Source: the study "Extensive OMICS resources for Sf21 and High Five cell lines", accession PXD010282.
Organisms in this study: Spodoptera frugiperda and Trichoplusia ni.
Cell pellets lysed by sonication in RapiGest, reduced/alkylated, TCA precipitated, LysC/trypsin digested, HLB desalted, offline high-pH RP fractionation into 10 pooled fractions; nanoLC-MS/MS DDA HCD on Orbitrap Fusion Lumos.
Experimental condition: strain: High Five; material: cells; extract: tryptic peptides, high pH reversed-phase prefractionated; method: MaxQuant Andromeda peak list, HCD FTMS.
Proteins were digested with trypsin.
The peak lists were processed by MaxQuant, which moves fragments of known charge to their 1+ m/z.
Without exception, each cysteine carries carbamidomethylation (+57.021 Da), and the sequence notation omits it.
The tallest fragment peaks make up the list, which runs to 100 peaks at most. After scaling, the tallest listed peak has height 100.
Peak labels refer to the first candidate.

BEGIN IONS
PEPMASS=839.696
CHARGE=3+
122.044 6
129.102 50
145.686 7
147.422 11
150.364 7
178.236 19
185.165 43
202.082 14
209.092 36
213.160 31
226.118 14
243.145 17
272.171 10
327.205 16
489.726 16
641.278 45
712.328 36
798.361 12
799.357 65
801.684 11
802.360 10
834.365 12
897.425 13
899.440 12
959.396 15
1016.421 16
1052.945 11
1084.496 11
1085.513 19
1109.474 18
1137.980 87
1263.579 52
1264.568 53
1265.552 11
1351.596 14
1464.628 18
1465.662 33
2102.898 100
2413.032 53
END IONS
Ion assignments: b2-NH3 = 226.118 | b2 = 243.145 | y2 = 272.171 | y7++ = 489.726 | y10++ = 641.278 | y20+++ = 801.684 | y15++ = 959.396 | y16++ = 1016.421 | y18++ = 1109.474 | y19++ = 1137.980 | y17 = 2102.898
Likeliest peptide: NKGDANYNMLDTSDVCCMRPR, probability 90%
Modifications: only the fixed ones; Chemical formula: C99H161N33O36S4; Monoisotopic mass: 2516.0665 Da; Matched intensity: 34%; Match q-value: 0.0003; Protein match: Pyrimidodiazepine synthase-like (LOC113501099, A0A7E5WB72); Location: 230-250; Species: Trichoplusia ni; Precursor neutral mass: 2516.066 Da; Order not shown by the fragments: Y7-D11, T12-D14, V15-R19, P20-R21